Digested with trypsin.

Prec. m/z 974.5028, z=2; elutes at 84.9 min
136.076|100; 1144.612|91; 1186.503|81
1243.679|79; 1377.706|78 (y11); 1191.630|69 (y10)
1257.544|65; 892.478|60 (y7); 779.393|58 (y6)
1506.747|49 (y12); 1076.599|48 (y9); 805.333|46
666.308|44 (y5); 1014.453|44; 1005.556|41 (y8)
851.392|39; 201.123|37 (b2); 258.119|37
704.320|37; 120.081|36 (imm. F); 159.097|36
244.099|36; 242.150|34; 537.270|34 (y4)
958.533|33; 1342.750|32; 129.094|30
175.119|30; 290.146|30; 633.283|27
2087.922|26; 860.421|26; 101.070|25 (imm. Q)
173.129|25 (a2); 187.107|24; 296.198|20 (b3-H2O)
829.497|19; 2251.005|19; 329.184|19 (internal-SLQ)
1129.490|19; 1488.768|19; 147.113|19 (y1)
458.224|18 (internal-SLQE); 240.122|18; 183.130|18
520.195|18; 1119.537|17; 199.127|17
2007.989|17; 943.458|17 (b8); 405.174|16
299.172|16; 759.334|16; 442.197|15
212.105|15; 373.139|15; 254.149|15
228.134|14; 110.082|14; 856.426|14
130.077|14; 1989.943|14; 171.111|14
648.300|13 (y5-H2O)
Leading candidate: ISLQEWDALLLENFEK (99%)
Mods: none
Elemental formula: C90H138N20O28